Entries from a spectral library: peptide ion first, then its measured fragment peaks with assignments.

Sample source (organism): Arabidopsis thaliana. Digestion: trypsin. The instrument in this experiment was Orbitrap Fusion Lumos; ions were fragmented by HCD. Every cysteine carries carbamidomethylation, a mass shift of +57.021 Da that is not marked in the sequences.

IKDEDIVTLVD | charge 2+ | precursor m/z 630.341
120.0809	13	?
129.1024	19	?
136.0759	12	?
147.1130	15	?
185.1651	9	?
186.0876	10	?
197.1287	24	?
199.1807	28	?
200.1398	9	?
201.0873	34	?
215.1393	100	?
225.1236	10	?
227.1758	11	?
233.1137	33	y2
243.1345	26	?
272.1247	16	?
296.1612	19	?
343.2349	37	?
425.2041	17	?
430.2669	15	?
448.7412	19	b8-H2O^2
487.2885	41	?
496.2423	15	?
600.3732	38	?
601.2845	10	b5
635.3185	8	?
709.3393	8	?
714.3687	19	b6
747.4415	56	?
813.4404	21	b7
818.4789	68	?
896.4724	39	b8-H2O
914.4837	39	b8
929.5100	9	?
947.5214	36	?
1000.5486	8	?
1009.5600	10	b9-H2O
1018.5580	98	?
1027.5673	34	b9
1032.4956	20	?
Confidence in the match: 99%

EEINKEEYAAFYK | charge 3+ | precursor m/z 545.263
136.0758	100	Imm-Y
147.1129	27	y1
195.0765	14	?
199.1806	34	?
201.1235	12	?
213.0872	16	?
215.1392	9	?
226.1189	20	?
227.1757	26	?
228.1345	10	internal IN
231.0979	24	a2
241.0823	26	b2-H2O
243.1446	14	internal NK
259.0929	16	b2
290.1501	11	internal AAF
310.1768	50	y2
326.1717	9	?
408.7148	13	?
457.2451	37	y3
461.7722	28	?
501.2309	9	internal NKEE
528.2827	61	y4
547.3217	10	?
574.7863	20	y9^2
599.3196	68	y5
620.3264	10	?
623.2982	14	y10-NH3^2
631.8082	33	y10^2
688.3489	15	y11^2
707.3375	14	?
719.3685	14	?
725.3480	24	b6-H2O
749.3691	21	?
762.3832	38	y6
816.4226	15	?
854.3899	45	b7-H2O
860.4664	9	?
862.4532	32	?
891.4243	21	y7
1020.4689	28	y8
Confidence in the match: 99%

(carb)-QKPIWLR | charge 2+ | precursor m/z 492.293
101.0707	6	Imm-Q
102.0548	5	?
110.0711	7	?
120.0806	17	?
129.1021	37	?
136.0755	6	?
144.0766	7	a1
147.1126	8	?
158.0923	4	y1-NH3
172.0715	13	b1
175.1187	11	y1
185.1647	4	?
186.0873	6	?
187.1438	4	?
230.0770	11	?
239.1502	17	?
240.1341	16	?
266.1136	23	?
283.1404	5	b2-NH3
288.2036	6	y2
342.7132	8	y5^2
345.1042	7	?
406.7609	7	y6^2
432.2464	4	?
443.6051	5	?
461.7852	12	?
462.2802	15	?
474.2825	10	y3
483.7802	12	parent-NH3^2
529.3417	4	?
535.3080	5	?
561.2887	8	?
587.3652	6	y4
621.3879	6	?
628.4151	6	?
664.9055	7	?
674.3698	4	?
684.4203	100	y5
798.5171	5	?
812.5130	8	y6
Confidence in the match: 90%

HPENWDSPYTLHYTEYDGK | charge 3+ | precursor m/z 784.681
173.1284	40	?
175.1187	51	?
204.1342	100	y2
215.1391	31	internal TL
227.1027	30	internal PE
235.1189	95	b2
243.1343	35	?
288.2036	33	?
301.1301	22	internal NW
319.1622	30	y3
346.1515	41	b3-H2O
456.1383	38	?
482.2238	26	y4
506.7249	31	y8^2
545.7983	45	?
574.3088	39	?
629.8269	33	?
701.3982	25	?
702.4025	29	?
712.3259	48	y6
739.3459	35	b12^2
761.3054	24	b6-H2O
762.3968	34	?
762.9004	37	?
764.3619	26	?
775.3874	35	internal PYTLHY
779.0164	26	parent-NH3^3
779.3375	28	?
809.3278	28	?
848.3370	37	b7-H2O
866.3571	41	b7
875.3856	75	y7
877.4461	23	?
993.5338	40	?
1012.4451	59	y8
1090.5948	43	?
1125.5278	28	y9
1147.6102	57	?
1159.5933	26	?
1322.5901	26	b11-H2O
Confidence in the match: 99%